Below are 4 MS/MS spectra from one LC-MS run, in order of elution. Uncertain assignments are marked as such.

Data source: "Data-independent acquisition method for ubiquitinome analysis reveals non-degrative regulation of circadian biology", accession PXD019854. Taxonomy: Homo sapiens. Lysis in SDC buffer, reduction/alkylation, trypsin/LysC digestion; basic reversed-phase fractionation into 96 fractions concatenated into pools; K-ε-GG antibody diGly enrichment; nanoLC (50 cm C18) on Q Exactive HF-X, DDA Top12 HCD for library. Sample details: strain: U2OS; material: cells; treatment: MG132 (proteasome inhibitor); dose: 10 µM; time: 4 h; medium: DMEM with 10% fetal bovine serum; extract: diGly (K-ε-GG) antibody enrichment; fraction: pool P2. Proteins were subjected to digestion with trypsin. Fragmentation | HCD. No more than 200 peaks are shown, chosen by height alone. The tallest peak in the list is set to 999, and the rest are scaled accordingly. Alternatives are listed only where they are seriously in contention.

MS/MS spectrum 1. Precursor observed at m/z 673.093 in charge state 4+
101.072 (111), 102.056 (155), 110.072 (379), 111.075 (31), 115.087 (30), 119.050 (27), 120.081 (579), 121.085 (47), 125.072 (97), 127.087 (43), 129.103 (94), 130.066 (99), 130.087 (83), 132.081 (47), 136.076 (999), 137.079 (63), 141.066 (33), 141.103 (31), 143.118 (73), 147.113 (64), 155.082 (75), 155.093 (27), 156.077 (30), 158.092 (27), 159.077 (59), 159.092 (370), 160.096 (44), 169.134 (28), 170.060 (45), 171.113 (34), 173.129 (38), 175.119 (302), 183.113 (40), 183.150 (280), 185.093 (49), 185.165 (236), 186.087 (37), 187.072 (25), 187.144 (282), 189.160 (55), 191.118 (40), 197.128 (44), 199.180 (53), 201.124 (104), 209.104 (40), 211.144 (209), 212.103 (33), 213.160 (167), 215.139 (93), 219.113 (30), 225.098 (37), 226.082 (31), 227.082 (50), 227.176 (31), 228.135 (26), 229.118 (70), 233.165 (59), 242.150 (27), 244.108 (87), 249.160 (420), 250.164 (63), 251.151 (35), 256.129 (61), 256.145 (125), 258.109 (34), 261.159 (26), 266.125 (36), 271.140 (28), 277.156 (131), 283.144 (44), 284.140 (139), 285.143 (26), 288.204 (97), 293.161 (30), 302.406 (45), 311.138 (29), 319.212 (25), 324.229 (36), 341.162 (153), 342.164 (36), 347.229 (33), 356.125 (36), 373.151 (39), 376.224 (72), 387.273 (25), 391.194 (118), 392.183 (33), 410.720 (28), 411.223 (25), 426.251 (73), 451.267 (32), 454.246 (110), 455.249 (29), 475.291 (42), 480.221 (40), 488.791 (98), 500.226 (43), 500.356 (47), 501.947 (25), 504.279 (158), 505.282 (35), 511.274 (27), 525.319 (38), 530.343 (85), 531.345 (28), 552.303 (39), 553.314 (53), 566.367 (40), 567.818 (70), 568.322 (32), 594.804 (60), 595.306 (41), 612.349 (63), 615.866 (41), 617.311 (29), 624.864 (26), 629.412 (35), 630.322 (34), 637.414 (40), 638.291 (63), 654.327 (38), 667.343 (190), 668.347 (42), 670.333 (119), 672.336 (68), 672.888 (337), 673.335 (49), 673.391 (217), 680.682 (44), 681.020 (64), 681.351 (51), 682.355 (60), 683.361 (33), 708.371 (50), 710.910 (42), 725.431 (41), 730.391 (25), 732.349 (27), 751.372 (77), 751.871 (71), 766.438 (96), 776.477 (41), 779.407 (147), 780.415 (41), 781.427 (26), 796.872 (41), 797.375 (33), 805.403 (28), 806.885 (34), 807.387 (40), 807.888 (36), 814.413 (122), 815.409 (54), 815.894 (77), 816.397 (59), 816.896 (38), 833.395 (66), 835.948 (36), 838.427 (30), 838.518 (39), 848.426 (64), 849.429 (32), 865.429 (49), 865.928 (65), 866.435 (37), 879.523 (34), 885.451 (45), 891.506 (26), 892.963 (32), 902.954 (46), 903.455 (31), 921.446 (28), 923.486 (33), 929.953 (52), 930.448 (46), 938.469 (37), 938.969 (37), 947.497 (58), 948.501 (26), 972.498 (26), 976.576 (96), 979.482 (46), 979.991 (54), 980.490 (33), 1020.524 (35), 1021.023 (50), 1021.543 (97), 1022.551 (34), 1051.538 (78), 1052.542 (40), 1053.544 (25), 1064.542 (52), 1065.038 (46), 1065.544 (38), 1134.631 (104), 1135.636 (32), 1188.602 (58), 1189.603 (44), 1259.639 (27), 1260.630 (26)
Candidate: LYPWGIVEVENQAHC(cam)DFVK(gg)LR with an M+2 precursor
Confidence: 99%
Molecular formula: C122H183N33O34S
Fragment matches: 136.076 Y immonium, 120.081 F immonium, 249.160 a2, 110.072 H immonium, 159.092 W immonium, 175.119 y1, 102.056 E immonium, 341.162 internal PWG, 277.156 b2, 101.072 Q immonium, 454.246 internal PWGI, 288.204 y2, 530.343 y3, 1051.538 y7, 751.372 y11 2+, 815.894 y12 2+, 751.871 y11 2+ iso1, 865.928 y13 2+ iso1, 137.079 Y immonium iso1, 250.164 a2 iso1, 594.804 y8 2+, 682.355 internal PWGIVE, 816.397 y12 2+ iso1, 1188.602 y8, 979.991 y15 2+ iso1, 553.314 internal PWGIV, 1064.542 y17 2+, 929.953 y14 2+, 865.429 y13 2+, 121.085 F immonium iso1, 1065.038 y17 2+ iso1, 979.482 y15 2+, 930.448 y14 2+ iso1, 1189.603 y8 iso1, 160.096 W immonium iso1, 776.477 y5, 595.306 y8 2+ iso1, 807.387 y12-NH3 2+, 1052.542 y7 iso1, 816.896 y12 2+ iso2, 1065.544 y17 2+ iso2, 866.435 y13 2+ iso2, 342.164 internal PWG iso1, 807.888 y12-NH3 2+ iso1, 629.412 y4, 630.322 y9 2+, 806.885 y12-H2O 2+, 683.361 internal PWGIVE iso1, 980.490 y15 2+ iso2, 111.075 H immonium iso1, 455.249 internal PWGI iso1, 617.311 b5, 921.446 y14-NH3 2+, 531.345 y3 iso1, 1259.639 y9, 158.092 y1-NH3, 891.506 y6, 1053.544 y7 iso2, 730.391 b6

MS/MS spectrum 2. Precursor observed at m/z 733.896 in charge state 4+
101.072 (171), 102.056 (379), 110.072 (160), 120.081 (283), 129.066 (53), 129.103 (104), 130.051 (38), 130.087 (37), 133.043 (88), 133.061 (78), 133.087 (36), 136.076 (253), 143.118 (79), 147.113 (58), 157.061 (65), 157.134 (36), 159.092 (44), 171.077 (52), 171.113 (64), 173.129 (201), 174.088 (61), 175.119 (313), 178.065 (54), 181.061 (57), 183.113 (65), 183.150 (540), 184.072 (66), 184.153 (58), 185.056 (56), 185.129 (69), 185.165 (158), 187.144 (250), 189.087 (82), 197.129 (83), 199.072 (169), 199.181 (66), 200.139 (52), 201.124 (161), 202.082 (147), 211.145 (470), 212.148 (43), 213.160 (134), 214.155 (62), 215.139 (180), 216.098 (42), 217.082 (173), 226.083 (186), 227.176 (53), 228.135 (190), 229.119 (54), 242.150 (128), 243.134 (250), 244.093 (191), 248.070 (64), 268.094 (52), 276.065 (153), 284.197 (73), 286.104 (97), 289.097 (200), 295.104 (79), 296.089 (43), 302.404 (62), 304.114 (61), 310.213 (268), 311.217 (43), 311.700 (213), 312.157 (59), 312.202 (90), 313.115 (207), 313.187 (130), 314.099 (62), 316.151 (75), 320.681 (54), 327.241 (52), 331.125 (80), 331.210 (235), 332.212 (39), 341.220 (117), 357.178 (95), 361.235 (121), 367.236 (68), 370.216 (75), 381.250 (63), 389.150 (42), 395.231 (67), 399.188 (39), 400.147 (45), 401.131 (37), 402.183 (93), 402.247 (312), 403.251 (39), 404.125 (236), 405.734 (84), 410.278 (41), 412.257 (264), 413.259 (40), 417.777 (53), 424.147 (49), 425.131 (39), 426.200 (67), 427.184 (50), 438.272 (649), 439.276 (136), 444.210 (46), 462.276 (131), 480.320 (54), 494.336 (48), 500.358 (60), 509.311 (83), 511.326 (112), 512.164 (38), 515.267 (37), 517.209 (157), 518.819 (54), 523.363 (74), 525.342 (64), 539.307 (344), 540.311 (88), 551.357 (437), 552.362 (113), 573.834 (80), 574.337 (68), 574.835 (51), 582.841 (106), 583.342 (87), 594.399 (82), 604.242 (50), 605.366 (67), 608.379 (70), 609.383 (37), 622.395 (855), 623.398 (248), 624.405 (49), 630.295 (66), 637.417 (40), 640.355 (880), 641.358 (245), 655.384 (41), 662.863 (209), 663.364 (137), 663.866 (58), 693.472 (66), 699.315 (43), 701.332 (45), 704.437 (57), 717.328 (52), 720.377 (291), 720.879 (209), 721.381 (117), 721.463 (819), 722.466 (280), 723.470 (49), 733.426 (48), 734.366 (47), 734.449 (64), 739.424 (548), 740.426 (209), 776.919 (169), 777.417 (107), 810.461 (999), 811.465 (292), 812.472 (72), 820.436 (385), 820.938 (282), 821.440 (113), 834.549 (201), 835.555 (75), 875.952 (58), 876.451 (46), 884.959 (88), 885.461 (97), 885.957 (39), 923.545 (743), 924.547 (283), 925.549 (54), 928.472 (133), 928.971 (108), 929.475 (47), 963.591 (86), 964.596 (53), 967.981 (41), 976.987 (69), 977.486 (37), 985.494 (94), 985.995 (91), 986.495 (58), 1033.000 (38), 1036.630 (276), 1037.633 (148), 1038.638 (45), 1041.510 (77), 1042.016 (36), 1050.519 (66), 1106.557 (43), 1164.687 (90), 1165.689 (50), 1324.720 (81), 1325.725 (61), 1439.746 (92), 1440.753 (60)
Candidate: PIVQIAVIENSESLDC(cam)QLLAVTHAGVR
Confidence: 99%
Molecular formula: C127H214N36O41S
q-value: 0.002
Fragment matches: 810.461 y8, 640.355 y6, 622.395 b6, 721.463 b7, 923.545 y9, 438.272 b4, 739.424 y7, 183.150 a2, 211.145 b2, 551.357 b5, 820.436 y15 2+, 102.056 E immonium, 539.307 y5, 175.119 y1, 402.247 y4, 811.465 y8 iso1, 720.377 y13 2+, 924.547 y9 iso1, 820.938 y15 2+ iso1, 722.466 b7 iso1, 1036.630 y10, 310.213 b3, 412.257 internal VQIA, 243.134 internal IE, 623.398 b6 iso1, 641.358 y6 iso1, 404.125 internal DC(cam)Q, 331.210 y3, 662.863 y12 2+, 720.879 y13 2+ iso1, 740.426 y7 iso1, 313.115 internal ENS-H2O, 173.129 internal SL-CO, 834.549 b8, 289.097 internal C(cam)Q, 244.093 internal EN, 228.135 internal VQ, 226.083 internal EN-H2O, 215.139 internal IE-CO, 217.082 internal SE, 101.072 Q immonium, 199.072 internal SE-H2O, 776.919 y14 2+, 201.124 internal SL, 110.072 H immonium, 185.165 internal IV-CO, 517.209 internal LDC(cam)Q, 276.065 internal DC(cam), 1037.633 y10 iso1, 202.082 internal NS, 663.364 y12 2+ iso1, 439.276 b4 iso1, 213.160 internal IV, 928.472 y17 2+, 462.276 y9 2+, 313.187 internal QIA, 242.150 internal QI, 341.220 internal IVQ, 721.381 y13 2+ iso2, 552.362 b5 iso1, 821.440 y15 2+ iso2, 928.971 y17 2+ iso1, 777.417 y14 2+ iso1, 885.461 y16 2+ iso1, 286.104 internal SES-H2O, 357.178 internal IEN, 985.494 y18 2+, 402.183 internal C(cam)QL, 1439.746 y13, 985.995 y18 2+ iso1, 1164.687 y11, 540.311 y5 iso1, 884.959 y16 2+, 133.043 C(cam) immonium, 963.591 b9, 405.734 y8 2+, 594.399 a6, 189.087 internal SE-CO, 1324.720 y12, 331.125 internal ENS, 143.118 internal AV-CO, 1041.510 y19-NH3 2+, 835.555 b8 iso1, 370.216 y7 2+, 316.151 internal SLD, 523.363 a5, 284.197 internal IAV, 812.472 y8 iso2, 185.129 internal IA, 976.987 y18-NH3 2+, 605.366 b6-NH3, 184.072 internal NS-H2O, 693.472 a7, 199.181 internal LL-CO, 183.113 internal SL-H2O, 248.070 internal DC(cam)-CO, 171.113 internal AV, 214.155 internal QI-CO, 304.114 internal SES, 174.088 internal NS-CO, 1325.725 y12 iso1, 1440.753 y13 iso1, 184.153 a2 iso1, 875.952 y16-H2O 2+, 986.495 y18 2+ iso2, 663.866 y12 2+ iso2, 704.437 b7-NH3, 518.819 y10 2+, 229.119 internal LD, 925.549 y9 iso2, 320.681 y6 2+, 964.596 b9 iso1, 129.066 internal AG, 227.176 internal LL, 200.139 internal VQ-CO, 1165.689 y11 iso1, 723.470 b7 iso2, 624.405 b6 iso2, 929.475 y17 2+ iso2, 876.451 y16-H2O 2+ iso1, 444.210 internal IENS, 1038.638 y10 iso2, 311.217 b3 iso1, 1106.557 y20 2+, 212.148 b2 iso1, 216.098 internal EN-CO, 389.150 internal LDC(cam), 410.278 a4, 413.259 internal VQIA iso1, 885.957 y16 2+ iso2, 332.212 y3 iso1, 403.251 y4 iso1, 515.267 internal C(cam)QLL, 977.486 y18-NH3 2+ iso1, 157.134 internal IA-CO, 1042.016 y19-NH3 2+ iso1

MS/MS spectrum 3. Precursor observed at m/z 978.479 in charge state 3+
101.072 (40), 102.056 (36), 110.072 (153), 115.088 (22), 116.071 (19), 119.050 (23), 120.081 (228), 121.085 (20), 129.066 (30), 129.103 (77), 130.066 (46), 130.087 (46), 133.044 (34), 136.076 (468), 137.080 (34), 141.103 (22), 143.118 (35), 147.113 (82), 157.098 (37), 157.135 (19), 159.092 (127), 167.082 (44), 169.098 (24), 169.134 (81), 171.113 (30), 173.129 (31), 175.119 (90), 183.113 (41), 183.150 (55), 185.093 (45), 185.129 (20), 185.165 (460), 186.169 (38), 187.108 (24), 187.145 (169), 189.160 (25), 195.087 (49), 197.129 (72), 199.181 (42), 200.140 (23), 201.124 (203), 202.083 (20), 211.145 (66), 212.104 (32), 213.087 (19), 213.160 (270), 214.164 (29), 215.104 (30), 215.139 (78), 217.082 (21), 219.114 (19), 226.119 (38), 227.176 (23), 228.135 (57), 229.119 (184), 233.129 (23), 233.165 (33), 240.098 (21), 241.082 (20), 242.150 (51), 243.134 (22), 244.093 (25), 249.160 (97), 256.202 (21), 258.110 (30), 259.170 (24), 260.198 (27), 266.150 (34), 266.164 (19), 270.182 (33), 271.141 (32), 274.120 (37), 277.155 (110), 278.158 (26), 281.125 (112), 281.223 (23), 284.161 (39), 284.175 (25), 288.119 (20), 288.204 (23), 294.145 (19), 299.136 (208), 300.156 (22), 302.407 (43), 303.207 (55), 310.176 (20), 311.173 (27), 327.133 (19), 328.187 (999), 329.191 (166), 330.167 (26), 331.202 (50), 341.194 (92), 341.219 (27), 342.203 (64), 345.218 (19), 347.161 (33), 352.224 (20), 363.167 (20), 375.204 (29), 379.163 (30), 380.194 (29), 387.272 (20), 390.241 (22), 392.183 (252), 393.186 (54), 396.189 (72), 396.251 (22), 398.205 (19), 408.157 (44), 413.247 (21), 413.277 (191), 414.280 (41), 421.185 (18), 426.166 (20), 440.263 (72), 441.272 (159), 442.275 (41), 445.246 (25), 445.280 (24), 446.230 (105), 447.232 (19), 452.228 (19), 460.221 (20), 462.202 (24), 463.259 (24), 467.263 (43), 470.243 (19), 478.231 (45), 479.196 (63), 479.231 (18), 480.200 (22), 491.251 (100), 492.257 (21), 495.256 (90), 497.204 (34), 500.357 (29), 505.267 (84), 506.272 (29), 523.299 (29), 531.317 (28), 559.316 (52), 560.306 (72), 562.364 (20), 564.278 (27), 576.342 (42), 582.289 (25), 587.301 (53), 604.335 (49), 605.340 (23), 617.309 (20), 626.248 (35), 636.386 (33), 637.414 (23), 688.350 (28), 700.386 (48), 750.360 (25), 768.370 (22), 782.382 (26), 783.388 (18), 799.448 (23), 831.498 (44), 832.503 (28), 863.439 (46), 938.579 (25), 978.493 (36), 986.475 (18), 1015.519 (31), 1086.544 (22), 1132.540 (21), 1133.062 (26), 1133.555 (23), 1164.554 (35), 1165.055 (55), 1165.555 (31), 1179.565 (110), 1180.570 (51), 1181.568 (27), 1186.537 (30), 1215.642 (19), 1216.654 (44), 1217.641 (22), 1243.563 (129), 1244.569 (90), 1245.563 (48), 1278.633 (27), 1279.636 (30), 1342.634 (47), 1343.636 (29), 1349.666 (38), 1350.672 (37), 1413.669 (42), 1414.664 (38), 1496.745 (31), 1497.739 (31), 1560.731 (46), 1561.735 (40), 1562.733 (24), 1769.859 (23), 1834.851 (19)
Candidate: LVDLYPSNPVSWFAVGC(cam)YYLM(ox)VGHK with an M+2 precursor
Confidence: 70%
Also possible: LVDLYPSN(deam)PVSWFAVGC(cam)YYLM(ox)VGHK with an M+1 precursor (confidence 30%)
Fragment matches (best match): 328.187 b3, 136.076 Y immonium, 185.165 a2, 213.160 b2, 392.183 internal DLY, 120.081 F immonium, 299.136 internal PSN, 201.124 internal DL-CO, 413.277 a4, 229.119 internal DL, 329.191 b3 iso1, 441.272 b4, 110.072 H immonium, 1243.563 y10, 159.092 W immonium, 281.125 internal PSN-H2O, 1179.565 y10-CH4SO, 277.155 internal LY, 491.251 internal VDLY, 249.160 internal LY-CO, 341.194 y3, 495.256 internal PSNPV, 1244.569 y10 iso1, 147.113 y1, 169.134 internal PV-CO, 129.103 y1-H2O, 197.129 internal PV, 440.263 y4, 396.189 internal PSNP, 228.135 internal AVG, 1165.055 y20 2+ iso1, 393.186 internal DLY iso1, 587.301 y5, 1180.570 y10-CH4SO iso1, 604.335 b5, 195.087 internal GH, 1245.563 y10 iso2, 700.386 y6, 1342.634 y11, 130.087 y1-NH3, 863.439 y7, 1560.731 y13, 185.093 internal PS, 167.082 internal PS-H2O, 1413.669 y12, 576.342 a5, 414.280 a4 iso1, 442.275 b4 iso1, 1561.735 y13 iso1, 284.161 internal PVS, 1414.664 y12 iso1, 1349.666 y12-CH4SO, 186.169 a2 iso1, 274.120 internal SW, 157.098 internal VG, 1350.672 y12-CH4SO iso1, 1164.554 y20 2+, 143.118 internal AV-CO, 266.150 internal PVS-H2O, 133.044 C(cam) immonium, 137.080 Y immonium iso1, 636.386 y6-CH4SO, 212.104 internal NP, 1497.739 y13-CH4SO iso1, 1496.745 y13-CH4SO, 1165.555 y20 2+ iso2, 215.104 internal VD, 1279.636 y11-CH4SO iso1, 1186.537 y9, 171.113 internal AV, 523.299 y5-CH4SO, 1343.636 y11 iso1, 375.204 internal FAVG, 214.164 b2 iso1, 688.350 internal PVSWFA, 311.173 internal NPV, 1278.633 y11-CH4SO, 1181.568 y10-CH4SO iso2, 278.158 internal LY iso1, 284.175 y2, 582.289 internal PSNPVS, 187.108 internal VS, 169.098 internal VS-H2O, 462.202 internal YPSN, 1562.733 y13 iso2, 1769.859 y15-CH4SO, 605.340 b5 iso1, 799.448 y7-CH4SO, 492.257 internal VDLY iso1, 121.085 F immonium iso1, 310.176 b3-H2O, 617.309 internal PVSWF, 202.083 internal SN, 219.114 internal FA, 398.205 internal SNPV, 470.243 internal PVSW, 327.133 internal YY, 266.164 y2-H2O, 421.185 internal SWF

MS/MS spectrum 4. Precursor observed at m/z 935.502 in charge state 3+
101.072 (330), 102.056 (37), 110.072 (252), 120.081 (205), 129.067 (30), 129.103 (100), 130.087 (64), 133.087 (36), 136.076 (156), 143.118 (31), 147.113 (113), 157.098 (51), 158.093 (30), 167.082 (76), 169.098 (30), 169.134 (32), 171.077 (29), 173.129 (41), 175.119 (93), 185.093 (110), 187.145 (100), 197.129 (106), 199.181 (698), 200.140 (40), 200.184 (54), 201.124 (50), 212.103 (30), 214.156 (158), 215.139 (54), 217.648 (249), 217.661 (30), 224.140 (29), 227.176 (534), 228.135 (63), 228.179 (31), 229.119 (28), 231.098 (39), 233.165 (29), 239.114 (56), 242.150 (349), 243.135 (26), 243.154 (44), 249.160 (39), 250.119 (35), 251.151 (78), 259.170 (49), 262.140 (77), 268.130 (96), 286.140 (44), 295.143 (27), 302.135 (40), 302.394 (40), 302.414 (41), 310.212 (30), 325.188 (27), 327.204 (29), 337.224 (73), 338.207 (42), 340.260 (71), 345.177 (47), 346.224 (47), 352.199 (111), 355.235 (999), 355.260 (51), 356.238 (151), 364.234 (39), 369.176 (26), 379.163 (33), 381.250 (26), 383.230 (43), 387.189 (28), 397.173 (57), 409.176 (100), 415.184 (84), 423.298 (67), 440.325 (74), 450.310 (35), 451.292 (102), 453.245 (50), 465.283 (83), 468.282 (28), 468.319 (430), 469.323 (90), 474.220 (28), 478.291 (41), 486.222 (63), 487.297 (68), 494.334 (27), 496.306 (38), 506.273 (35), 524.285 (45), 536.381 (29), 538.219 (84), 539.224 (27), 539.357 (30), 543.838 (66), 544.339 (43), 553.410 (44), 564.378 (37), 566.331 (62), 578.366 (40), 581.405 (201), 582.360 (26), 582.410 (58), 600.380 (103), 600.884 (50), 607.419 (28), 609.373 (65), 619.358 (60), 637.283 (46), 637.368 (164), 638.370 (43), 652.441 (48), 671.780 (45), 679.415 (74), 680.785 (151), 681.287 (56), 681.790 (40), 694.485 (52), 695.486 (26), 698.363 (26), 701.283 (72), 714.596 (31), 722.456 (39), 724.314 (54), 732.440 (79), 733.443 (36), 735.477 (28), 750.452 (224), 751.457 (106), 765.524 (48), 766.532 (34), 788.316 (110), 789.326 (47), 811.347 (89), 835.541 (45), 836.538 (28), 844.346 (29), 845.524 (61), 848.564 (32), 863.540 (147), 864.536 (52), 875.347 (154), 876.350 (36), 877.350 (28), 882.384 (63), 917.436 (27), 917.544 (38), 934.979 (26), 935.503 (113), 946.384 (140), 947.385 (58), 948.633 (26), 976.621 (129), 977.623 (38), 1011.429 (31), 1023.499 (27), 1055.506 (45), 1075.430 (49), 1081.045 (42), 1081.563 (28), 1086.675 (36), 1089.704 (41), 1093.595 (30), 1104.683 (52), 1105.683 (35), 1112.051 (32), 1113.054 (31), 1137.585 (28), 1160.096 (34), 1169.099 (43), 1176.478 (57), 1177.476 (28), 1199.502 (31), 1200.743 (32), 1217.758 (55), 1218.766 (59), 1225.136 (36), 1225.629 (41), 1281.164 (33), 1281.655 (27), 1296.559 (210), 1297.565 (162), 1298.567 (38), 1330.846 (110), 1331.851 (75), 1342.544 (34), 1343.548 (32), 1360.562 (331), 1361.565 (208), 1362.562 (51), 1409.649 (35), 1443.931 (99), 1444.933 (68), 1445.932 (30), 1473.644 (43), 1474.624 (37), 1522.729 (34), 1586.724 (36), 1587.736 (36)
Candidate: IIQILIATITHLLPSTEASSYEM(ox)DK with an M+1 precursor
Confidence: 99%
Molecular formula: C125H207N29O41S
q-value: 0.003
Fragment matches: 355.235 b3, 199.181 a2, 227.176 b2, 468.319 b4, 242.150 internal IQ, 1360.562 y12, 101.072 Q immonium, 110.072 H immonium, 1296.559 y12-CH4SO, 1361.565 y12 iso1, 581.405 b5, 1297.565 y12-CH4SO iso1, 214.156 internal IQ-CO, 136.076 Y immonium, 875.347 y7, 680.785 y12 2+, 356.238 b3 iso1, 946.384 y8, 147.113 y1, 352.199 internal ITH, 788.316 y6, 185.093 internal PS, 1330.846 b12, 197.129 internal TI-H2O, 600.380 b11-H2O 2+, 451.292 b4-NH3, 129.103 y1-H2O, 187.145 internal TI-CO, 409.176 y3, 1443.931 b13, 268.130 internal PST-H2O, 469.323 b4 iso1, 811.347 y7-CH4SO, 538.219 y4, 415.184 internal PSTE, 465.283 internal ITHL, 251.151 internal HL, 262.140 y2, 167.082 internal PS-H2O, 1331.851 b12 iso1, 440.325 a4, 337.224 b3-H2O, 701.283 y5, 340.260 internal ILI, 1444.933 b13 iso1, 130.087 y1-NH3, 486.222 internal PSTEA, 882.384 y8-CH4SO, 1218.766 b11 iso1, 947.385 y8 iso1, 582.410 b5 iso1, 1176.478 y10, 239.114 internal TH, 681.287 y12 2+ iso1, 1217.758 b11, 200.184 a2 iso1, 215.139 internal TI, 724.314 y6-CH4SO, 694.485 b6, 1362.562 y12 iso2, 157.098 internal PS-CO, 600.884 b11-H2O 2+ iso1, 453.245 internal TITH, 1075.430 y9, 765.524 b7, 345.177 y3-CH4SO, 789.326 y6 iso1, 637.283 y5-CH4SO, 1055.506 y19 2+, 671.780 y12-H2O 2+, 243.154 internal IQ iso1, 286.140 internal PST, 553.410 a5, 1473.644 y13, 338.207 b3-NH3, 1225.629 y22 2+ iso1, 681.790 y12 2+ iso2, 302.135 internal TEA, 231.098 internal TE, 364.234 internal HLL, 1298.567 y12-CH4SO iso2, 564.378 b5-NH3, 102.056 E immonium, 1586.724 y14, 1225.136 y22 2+, 1587.736 y14 iso1, 876.350 y7 iso1, 1409.649 y13-CH4SO, 450.310 b4-H2O, 766.532 b7 iso1, 1342.544 y12-H2O, 1522.729 y14-CH4SO, 848.564 b8-H2O, 1343.548 y12-H2O iso1, 1112.051 y20 2+, 1200.743 b11-NH3, 1199.502 y11-CH4SO, 228.179 b2 iso1, 1011.429 y9-CH4SO, 1445.932 b13 iso2, 1177.476 y10 iso1, 474.220 y4-CH4SO, 877.350 y7 iso2, 539.224 y4 iso1, 695.486 b6 iso1